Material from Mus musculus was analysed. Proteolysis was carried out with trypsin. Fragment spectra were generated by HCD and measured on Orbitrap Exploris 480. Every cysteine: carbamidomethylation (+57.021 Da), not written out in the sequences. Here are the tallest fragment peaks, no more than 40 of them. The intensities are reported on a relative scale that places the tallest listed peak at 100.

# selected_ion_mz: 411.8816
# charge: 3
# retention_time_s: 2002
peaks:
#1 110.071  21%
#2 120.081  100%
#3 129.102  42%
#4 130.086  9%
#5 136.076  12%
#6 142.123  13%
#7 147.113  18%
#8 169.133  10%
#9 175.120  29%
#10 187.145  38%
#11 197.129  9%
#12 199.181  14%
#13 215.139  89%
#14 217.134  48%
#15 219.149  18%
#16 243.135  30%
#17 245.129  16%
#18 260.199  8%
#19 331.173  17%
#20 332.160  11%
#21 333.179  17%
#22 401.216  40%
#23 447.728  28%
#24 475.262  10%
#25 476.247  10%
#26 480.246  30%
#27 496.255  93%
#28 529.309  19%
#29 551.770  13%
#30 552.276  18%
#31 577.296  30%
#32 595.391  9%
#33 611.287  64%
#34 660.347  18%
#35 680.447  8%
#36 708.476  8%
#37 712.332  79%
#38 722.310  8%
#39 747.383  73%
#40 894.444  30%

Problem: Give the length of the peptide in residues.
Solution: Its length is 10 residues.

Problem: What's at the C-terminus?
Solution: That is arginine (R).

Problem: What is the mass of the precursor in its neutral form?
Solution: With 1.00728 as the proton mass, (m/z − 1.00728) × 3 = 1232.623 Da.

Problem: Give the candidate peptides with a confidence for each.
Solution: LEPFSMKPER
Estimated confidence: secure, 99%

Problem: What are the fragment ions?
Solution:
imm F: 120.081
y1: 175.120
a2: 215.139
int(PF-28): 217.134
b2: 243.135
int(PF): 245.129
y8(3+): 331.173
int(PFS): 332.160
y3: 401.216
y7(2+): 447.728
y8(2+): 496.255
y4: 529.309
y9-18(2+): 551.770
y9-18(2+) iso1: 552.276
y5: 660.347
y6: 747.383
y7: 894.444